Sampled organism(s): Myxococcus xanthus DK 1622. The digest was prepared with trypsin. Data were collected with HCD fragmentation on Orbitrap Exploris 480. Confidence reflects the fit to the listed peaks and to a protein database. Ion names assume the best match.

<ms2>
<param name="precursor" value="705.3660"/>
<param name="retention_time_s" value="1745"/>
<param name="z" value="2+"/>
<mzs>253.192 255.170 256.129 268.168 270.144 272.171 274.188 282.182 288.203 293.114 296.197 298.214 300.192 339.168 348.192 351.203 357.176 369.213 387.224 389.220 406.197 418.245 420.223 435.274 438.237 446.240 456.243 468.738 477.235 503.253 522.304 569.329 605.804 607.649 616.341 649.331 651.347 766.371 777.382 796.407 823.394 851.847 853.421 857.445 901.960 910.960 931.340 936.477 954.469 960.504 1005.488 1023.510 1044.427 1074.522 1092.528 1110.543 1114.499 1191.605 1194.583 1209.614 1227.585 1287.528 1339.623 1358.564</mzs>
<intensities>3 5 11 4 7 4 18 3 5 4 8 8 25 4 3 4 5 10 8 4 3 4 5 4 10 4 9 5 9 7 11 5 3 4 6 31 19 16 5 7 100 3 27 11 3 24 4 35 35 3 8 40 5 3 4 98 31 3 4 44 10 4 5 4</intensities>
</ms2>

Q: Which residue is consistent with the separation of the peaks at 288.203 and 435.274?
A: Taking the difference yields 147.071, in agreement with phenylalanine (F), residue mass 147.068.

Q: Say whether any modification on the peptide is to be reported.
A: No, none to report.

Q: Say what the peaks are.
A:
- 823.394: y7
- 1110.543: y10
- 1209.614: y11
- 1023.510: y9
- 936.477: y8
- 300.192: b3
- 651.347: y5
- 766.371: y6
- 522.304: y4
- 369.213: b4-H2O
- 456.243: b5-H2O
- 477.235: ESFI internal
- 387.224: b4
- 503.253: y9-H2O 2+
- 468.738: y8 2+
- 569.329: b6-H2O
- 288.203: y2
- 1092.528: y10-H2O
- 435.274: y3
- 418.245: y3-NH3
- 348.192: SFI internal
- 282.182: b3-H2O
- 1191.605: y11-H2O

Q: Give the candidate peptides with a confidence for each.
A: SIVSSLGDESFIR [0.99]
Further peaks fit a co-eluting peptide: ALLC[Carbamidomethyl]TGFPYDVR (2+), giving y2 274.188, b3 298.214, y5 649.331, y7 853.421, y8 954.469, y9 1114.499, y10 1227.585